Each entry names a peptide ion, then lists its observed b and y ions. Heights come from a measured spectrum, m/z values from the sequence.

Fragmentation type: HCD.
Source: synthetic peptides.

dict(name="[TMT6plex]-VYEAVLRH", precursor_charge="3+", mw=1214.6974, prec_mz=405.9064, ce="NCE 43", peakList=[(156.077, 60.0, "y1"), (213.135, 1.0, "y3^2"), (262.669, 2.0, "y4^2"), (312.178, 9.0, "y2"), (329.239, 100.0, "b1"), (425.262, 29.0, "y3"), (492.302, 63.0, "b2"), (524.330, 12.0, "y4"), (595.367, 7.0, "y5"), (621.345, 49.0, "b3"), (692.382, 8.0, "b4"), (724.410, 2.0, "y6")])

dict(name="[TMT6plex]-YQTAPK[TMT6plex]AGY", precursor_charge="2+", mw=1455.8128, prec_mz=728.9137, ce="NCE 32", peakList=[(393.234, 33.0, "b1"), (521.292, 33.0, "b2"), (574.347, 29.0, "b6^2"), (609.866, 27.0, "b7^2"), (622.340, 33.0, "b3"), (638.377, 19.0, "b8^2"), (667.398, 5.0, "y4"), (693.377, 57.0, "b4"), (764.450, 100.0, "y5"), (790.430, 1.0, "b5"), (835.488, 28.0, "y6"), (936.535, 27.0, "y7"), (1064.594, 27.0, "y8")])

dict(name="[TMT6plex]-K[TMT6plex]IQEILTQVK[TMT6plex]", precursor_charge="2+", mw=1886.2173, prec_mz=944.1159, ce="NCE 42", peakList=[(376.276, 84.0, "y1"), (465.813, 3.0, "y6^2"), (475.344, 33.0, "y2"), (535.852, 18.0, "b5^2"), (587.428, 100.0, "b1"), (592.394, 14.0, "b6^2"), (603.403, 20.0, "y3"), (642.918, 6.0, "b7^2"), (700.512, 26.0, "b2"), (704.450, 26.0, "y4"), (706.948, 4.0, "b8^2"), (817.534, 18.0, "y5"), (828.571, 33.0, "b3"), (930.619, 13.0, "y6"), (957.613, 69.0, "b4"), (1059.661, 4.0, "y7"), (1070.697, 33.0, "b5"), (1183.781, 20.0, "b6"), (1187.720, 5.0, "y8"), (1284.829, 9.0, "b7"), (1300.804, 4.0, "y9"), (1412.888, 7.0, "b8"), (1511.956, 4.0, "b9")])

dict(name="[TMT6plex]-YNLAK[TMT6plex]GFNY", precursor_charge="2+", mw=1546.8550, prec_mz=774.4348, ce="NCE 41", peakList=[(182.081, 2.0, "y1"), (296.124, 2.0, "y2"), (393.234, 50.0, "b1"), (507.276, 100.0, "b2"), (524.831, 15.0, "b5^2"), (553.342, 13.0, "b6^2"), (620.361, 68.0, "b3"), (626.876, 4.0, "b7^2"), (683.898, 7.0, "b8^2"), (691.398, 54.0, "b4"), (857.472, 19.0, "y5"), (928.509, 18.0, "y6"), (1041.593, 6.0, "y7"), (1155.636, 8.0, "y8")])

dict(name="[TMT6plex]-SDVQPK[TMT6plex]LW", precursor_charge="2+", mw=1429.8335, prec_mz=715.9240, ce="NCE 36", peakList=[(317.202, 8.7, "b1"), (432.229, 67.4, "b2"), (531.298, 34.8, "b3"), (557.337, 58.7, "b6^2"), (613.879, 39.1, "b7^2"), (659.356, 78.3, "b4"), (675.439, 6.5, "y3"), (756.409, 4.3, "b5"), (772.492, 100.0, "y4"), (900.550, 10.9, "y5"), (999.619, 21.7, "y6"), (1114.646, 8.7, "y7")])

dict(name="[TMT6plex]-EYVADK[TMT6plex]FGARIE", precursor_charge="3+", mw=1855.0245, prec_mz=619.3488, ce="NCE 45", peakList=[(148.060, 20.0, "y1"), (261.145, 12.0, "y2"), (359.213, 100.0, "b1"), (417.246, 9.0, "y3"), (488.283, 10.0, "y4"), (522.276, 73.0, "b2"), (525.319, 47.0, "y7^2"), (545.304, 20.0, "y5"), (582.837, 46.0, "b6^2"), (618.351, 8.0, "y9^2"), (621.345, 50.0, "b3"), (656.371, 16.0, "b7^2"), (667.885, 7.0, "y10^2"), (684.882, 24.0, "b8^2"), (692.382, 38.0, "b4"), (720.400, 17.0, "b9^2"), (749.417, 13.0, "y11^2"), (807.409, 59.0, "b5")])

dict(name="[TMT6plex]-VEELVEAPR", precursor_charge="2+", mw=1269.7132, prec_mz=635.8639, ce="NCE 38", peakList=[(175.119, 36.0, "y1"), (272.172, 30.0, "y2"), (329.239, 36.0, "b1"), (343.209, 100.0, "y3"), (458.281, 24.0, "b2"), (472.251, 8.0, "y4"), (571.320, 7.0, "y5"), (587.324, 37.0, "b3"), (684.404, 15.0, "y6"), (700.408, 46.0, "b4"), (799.476, 28.0, "b5"), (813.446, 12.0, "y7"), (928.519, 38.0, "b6"), (942.489, 20.0, "y8"), (999.556, 15.0, "b7")])

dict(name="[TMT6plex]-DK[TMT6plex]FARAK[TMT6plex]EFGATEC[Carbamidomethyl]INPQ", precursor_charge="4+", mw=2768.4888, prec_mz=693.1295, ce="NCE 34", peakList=[(147.076, 28.0, "y1"), (244.129, 100.0, "y2"), (345.197, 5.0, "b1"), (358.172, 3.0, "y3"), (538.834, 1.0, "b5^2"), (545.338, 4.0, "b8^3"), (613.368, 1.0, "b10^3"), (637.047, 3.0, "b11^3"), (670.729, 5.0, "b12^3"), (713.744, 20.0, "b13^3"), (767.087, 18.0, "b14^3"), (804.782, 6.0, "b15^3"), (817.503, 1.0, "b8^2"), (842.796, 22.0, "b16^3"), (955.067, 2.0, "b11^2"), (1005.591, 1.0, "b12^2"), (1070.112, 4.0, "b13^2"), (1150.127, 1.0, "b14^2")])